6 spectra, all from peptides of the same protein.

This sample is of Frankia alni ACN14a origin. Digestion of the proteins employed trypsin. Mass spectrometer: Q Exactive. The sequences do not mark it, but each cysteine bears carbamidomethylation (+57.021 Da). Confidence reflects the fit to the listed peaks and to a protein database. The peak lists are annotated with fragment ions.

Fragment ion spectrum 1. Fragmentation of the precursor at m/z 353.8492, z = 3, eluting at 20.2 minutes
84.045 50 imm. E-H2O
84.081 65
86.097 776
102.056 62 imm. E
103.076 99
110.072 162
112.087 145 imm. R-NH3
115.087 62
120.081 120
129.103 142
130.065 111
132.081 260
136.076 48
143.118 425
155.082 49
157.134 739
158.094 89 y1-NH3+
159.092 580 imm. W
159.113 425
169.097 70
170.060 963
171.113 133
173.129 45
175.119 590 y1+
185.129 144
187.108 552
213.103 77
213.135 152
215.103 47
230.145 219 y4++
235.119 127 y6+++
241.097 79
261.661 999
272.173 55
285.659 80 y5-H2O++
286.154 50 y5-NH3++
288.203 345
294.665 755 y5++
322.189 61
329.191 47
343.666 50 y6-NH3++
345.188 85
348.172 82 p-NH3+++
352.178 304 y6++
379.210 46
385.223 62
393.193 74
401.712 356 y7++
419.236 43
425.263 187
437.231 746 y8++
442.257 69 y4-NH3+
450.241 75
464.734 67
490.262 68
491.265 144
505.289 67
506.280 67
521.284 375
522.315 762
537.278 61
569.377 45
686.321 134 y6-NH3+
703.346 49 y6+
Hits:
- WAVDEGARR, probability 99%

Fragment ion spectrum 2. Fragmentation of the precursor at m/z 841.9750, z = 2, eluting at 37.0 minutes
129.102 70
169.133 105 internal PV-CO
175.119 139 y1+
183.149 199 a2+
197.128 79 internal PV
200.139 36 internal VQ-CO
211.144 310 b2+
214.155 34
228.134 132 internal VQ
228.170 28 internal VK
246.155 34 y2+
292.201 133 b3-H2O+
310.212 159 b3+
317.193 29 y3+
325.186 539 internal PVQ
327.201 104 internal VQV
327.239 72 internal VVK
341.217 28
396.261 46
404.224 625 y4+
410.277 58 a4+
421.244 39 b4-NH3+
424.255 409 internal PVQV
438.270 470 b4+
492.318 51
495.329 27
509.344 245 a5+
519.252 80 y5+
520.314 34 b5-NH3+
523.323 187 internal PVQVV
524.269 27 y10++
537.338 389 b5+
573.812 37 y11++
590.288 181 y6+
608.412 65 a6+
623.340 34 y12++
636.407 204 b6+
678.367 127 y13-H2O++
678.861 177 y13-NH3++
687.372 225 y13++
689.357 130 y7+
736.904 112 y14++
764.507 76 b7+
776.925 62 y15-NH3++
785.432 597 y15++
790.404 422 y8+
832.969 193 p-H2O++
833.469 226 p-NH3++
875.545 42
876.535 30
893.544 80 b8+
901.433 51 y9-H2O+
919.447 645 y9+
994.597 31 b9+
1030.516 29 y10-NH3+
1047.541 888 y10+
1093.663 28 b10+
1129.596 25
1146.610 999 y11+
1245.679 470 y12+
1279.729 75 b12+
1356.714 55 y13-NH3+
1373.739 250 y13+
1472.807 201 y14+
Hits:
- LPVQVVKETVADSAAR, probability 99%

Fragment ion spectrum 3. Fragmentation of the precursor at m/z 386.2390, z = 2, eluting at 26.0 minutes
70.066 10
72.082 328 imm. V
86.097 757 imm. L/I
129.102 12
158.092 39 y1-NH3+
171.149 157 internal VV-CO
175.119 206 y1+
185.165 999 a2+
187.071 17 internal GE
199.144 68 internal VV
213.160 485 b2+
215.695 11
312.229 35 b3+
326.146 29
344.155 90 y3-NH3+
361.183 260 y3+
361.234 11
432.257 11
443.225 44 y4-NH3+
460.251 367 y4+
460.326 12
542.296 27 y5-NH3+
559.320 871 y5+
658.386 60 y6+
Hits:
- LVVVGER, probability 99%

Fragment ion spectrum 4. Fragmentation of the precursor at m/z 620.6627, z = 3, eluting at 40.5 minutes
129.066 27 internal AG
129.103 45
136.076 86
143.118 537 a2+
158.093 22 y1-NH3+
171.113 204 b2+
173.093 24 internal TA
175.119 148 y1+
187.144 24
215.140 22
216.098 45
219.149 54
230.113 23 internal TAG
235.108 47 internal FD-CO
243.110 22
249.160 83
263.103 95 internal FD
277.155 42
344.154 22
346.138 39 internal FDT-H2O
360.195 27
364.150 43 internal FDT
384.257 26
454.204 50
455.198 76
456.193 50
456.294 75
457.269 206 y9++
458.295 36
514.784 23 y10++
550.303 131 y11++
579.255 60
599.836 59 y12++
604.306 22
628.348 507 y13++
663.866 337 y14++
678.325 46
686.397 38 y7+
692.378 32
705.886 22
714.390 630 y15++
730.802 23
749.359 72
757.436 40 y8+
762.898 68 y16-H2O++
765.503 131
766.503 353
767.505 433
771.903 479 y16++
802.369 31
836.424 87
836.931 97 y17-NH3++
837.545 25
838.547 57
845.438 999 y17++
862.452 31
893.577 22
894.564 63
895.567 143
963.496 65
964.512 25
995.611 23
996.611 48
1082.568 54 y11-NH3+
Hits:
- AVFDTAGVADRAGLAQAAR, probability 99%

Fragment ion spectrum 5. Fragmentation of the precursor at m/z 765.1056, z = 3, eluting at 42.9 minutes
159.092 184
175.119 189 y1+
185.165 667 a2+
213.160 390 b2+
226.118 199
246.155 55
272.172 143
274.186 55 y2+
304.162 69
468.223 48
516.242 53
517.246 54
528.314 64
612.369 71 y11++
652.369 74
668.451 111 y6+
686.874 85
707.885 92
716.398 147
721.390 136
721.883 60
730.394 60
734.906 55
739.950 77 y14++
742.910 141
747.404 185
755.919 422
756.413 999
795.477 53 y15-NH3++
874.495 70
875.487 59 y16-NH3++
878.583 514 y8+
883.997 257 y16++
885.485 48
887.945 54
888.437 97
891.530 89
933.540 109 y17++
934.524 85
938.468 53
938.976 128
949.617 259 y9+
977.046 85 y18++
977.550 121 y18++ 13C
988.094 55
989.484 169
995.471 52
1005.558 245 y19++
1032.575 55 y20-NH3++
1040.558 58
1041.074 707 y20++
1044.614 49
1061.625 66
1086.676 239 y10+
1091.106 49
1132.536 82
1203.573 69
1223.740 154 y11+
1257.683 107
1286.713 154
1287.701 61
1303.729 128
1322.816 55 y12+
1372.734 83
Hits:
- LVAGSVCQGVVHHAPLPVVVVR, probability 99%

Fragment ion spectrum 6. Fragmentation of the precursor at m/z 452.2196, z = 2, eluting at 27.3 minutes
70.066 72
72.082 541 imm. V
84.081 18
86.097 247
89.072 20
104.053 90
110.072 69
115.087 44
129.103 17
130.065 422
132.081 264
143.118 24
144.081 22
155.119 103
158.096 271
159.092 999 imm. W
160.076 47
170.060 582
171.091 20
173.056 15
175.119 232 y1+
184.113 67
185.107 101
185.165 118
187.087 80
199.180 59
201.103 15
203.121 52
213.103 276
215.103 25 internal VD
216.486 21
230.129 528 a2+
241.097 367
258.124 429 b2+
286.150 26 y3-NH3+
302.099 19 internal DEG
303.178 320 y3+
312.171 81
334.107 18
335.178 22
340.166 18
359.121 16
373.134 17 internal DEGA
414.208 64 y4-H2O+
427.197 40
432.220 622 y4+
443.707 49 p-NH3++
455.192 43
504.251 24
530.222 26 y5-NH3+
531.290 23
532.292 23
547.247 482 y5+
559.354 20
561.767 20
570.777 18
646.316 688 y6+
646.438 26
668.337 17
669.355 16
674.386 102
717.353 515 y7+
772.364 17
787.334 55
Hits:
- WAVDEGAR, probability 99%

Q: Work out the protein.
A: Stress-inducible protein putative adenine nucleotide-binding domain (FRAAL4243, Q0RHY8).

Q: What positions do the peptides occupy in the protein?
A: WAVDEGAR (16-23), WAVDEGARR (16-24), AVFDTAGVADRAGLAQAAR (42-60), LVVVGER (101-107), LVAGSVCQGVVHHAPLPVVVVR (115-136), LPVQVVKETVADSAAR (239-254).

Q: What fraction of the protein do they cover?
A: 73/300 residues (24%).